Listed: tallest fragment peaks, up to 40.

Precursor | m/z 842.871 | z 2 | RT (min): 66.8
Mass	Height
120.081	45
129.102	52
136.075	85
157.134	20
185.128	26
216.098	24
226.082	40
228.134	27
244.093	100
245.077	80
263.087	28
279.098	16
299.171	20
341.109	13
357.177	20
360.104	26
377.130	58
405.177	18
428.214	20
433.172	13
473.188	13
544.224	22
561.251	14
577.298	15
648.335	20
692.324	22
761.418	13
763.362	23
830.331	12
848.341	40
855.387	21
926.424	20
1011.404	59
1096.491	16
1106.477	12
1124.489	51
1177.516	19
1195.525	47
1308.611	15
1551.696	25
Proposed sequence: [-17.0265]-QSAYDGKDYIALNED
Estimated confidence: 99%
PTMs: cyclisation to pyroglutamate on the N-terminus
Chemical formula: C73H105N17O29
Intensity explained: 80%
Backbone bonds with an ion: 8 of 14
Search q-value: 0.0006
Protein match: HLA class I histocompatibility antigen, C alpha chain (HLA-C, P10321)
Protein positions: 139-153
Neutral mass: 1683.727 Da
Order not fixed by the main ion series: Q1-Y4, D5-D8
Assigned peaks: Y immonium (136.075), internal-IA-CO (157.134), internal-IA (185.128), internal-NE-CO (216.098), internal-NE-H2O (226.082), internal-LN (228.134), internal-NE (244.093), y2-H2O (245.077), y2 (263.087), internal-YD (279.098), internal-ALN (299.171), internal-LNE (357.177), y3-NH3 (360.104), y3 (377.130), a4 (405.177), internal-ALNE (428.214), b4 (433.172), y4-NH3 (473.188), y5-NH3 (544.224), y5 (561.251), b8-H2O (830.331), b8 (848.341), b9 (1011.404), a10 (1096.491), b10-H2O (1106.477), b10 (1124.489), b11-H2O (1177.516), b11 (1195.525), b12 (1308.611), b14 (1551.696)

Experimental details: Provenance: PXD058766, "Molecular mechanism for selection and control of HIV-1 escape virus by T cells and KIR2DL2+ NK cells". Organisms in this study: Homo sapiens and Human immunodeficiency virus 1. Sample conditions: strain: CD4.221-C*12:02; material: B lymphoblastoid cells; treatment: HIV-1 NL4-3 PolV472A infection; genotype: virus Pol V472A mutant; time: 3 days post infection; extract: HLA class I peptides (W6/32 immunoprecipitation); fraction: even fraction pool. Was there a digestion step? No, the peptides were measured without protease treatment. Instrument of acquisition: Q Exactive HF.